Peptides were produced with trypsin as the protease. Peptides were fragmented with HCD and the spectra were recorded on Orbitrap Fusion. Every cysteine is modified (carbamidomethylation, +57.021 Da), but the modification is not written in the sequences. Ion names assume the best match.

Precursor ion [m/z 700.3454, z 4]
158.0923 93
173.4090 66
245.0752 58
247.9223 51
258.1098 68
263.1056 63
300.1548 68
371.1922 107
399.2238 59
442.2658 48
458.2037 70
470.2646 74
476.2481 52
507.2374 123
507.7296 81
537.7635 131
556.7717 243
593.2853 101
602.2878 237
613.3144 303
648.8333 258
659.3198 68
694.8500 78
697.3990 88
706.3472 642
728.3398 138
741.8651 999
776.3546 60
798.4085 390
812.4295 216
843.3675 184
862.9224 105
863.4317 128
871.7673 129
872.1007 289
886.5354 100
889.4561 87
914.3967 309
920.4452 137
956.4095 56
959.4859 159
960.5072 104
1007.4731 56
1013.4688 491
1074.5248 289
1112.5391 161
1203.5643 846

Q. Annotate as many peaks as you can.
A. 476.2481 is y4, 728.3398 is y6, 843.3675 is y7, 914.3967 is y8, 1013.4688 is y9, 507.2374 is y9²⁺, 1112.5391 is y10, 556.7717 is y10²⁺, 613.3144 is y11²⁺, 648.8333 is y12²⁺, 706.3472 is y13²⁺, 741.8651 is y14²⁺, 798.4085 is y15²⁺, 862.9224 is y16²⁺, 920.4452 is y17²⁺, 871.7673 is y23³⁺, 697.3990 is b6, 812.4295 is b7, 1074.5248 is b9, 537.7635 is b9²⁺, 1203.5643 is b10, 602.2878 is b10²⁺, 593.2853 is b10-H2O²⁺, 158.0923 is a2, 245.0752 is internal ED, 258.1098 is internal ADA, 263.1056 is internal DF, 300.1548 is internal LAD, 371.1922 is internal LADA, 399.2238 is internal DALV, 863.4317 is y16²⁺ isotope, 872.1007 is y23³⁺ isotope

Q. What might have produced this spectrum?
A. NALRLEDFDELADALVVADHDDSVR
Reliability: 0.99

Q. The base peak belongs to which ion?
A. The ion y14²⁺ accounts for m/z 741.8651: the last 14 residues (ADALVVADHDDSVR), charge 2+.